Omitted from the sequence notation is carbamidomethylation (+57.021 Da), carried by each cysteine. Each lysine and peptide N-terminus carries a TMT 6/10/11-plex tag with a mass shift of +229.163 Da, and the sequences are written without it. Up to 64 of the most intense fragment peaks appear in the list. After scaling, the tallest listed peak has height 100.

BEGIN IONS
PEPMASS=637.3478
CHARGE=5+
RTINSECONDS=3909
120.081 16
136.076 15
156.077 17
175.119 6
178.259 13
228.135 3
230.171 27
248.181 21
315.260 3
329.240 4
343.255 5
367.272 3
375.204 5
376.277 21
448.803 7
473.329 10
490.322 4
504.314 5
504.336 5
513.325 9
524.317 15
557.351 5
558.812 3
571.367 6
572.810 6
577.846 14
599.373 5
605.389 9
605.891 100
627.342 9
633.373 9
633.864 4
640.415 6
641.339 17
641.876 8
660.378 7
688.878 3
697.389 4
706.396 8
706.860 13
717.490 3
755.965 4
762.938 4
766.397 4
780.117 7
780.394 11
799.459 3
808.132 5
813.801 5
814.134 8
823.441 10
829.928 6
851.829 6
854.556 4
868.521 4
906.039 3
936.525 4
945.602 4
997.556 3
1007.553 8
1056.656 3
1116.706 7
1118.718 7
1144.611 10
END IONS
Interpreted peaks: [(376.277, "y1+ +K"), (367.272, "y2++ +K"), (448.803, "y3++ +Y"), (513.325, "y4++ +E"), (577.846, "y5++ +E"), (641.876, "y6++ +Q"), (706.396, "y7++ +E"), (762.938, "y8++ +L"), (343.255, "b1+ +L"), (599.373, "b3+ +QQ"), (1007.553, "b6+ +FFN"), (1144.611, "b7+ +H"), (572.810, "b7++"), (641.339, "b8++ +H"), (706.860, "b9++ +M"), (780.394, "b10++ +F"), (829.928, "b11++ +V"), (504.314, "y4-H2O++"), (697.389, "y7-H2O++"), (315.260, "a1+"), (120.081, "Imm-F"), (136.076, "Imm-Y"), (230.171, "intact tag")]
Potential peptides:
- LQQFFNHHMFVLEQEEYKK (0.99)
Mods: only the fixed ones
Formula: C140[13C]12H227N32[15N]3O37S
Calculated mass: 3181.6991 Da
Explained intensity: 38%
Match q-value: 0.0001

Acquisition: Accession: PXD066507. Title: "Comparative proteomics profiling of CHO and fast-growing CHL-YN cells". The sample derives from Cricetulus griseus. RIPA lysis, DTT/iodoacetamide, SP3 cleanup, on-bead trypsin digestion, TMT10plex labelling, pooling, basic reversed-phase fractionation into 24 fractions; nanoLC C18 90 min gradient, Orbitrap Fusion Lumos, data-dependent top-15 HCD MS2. Sample conditions: tmt channels: CHO-K1-IgG cells, CHL-YN-IgG cells, lung tissue (triplicates); fraction: 24. Enzyme used for proteolysis: trypsin. Note that the data were acquired on Orbitrap Fusion Lumos with HCD fragmentation.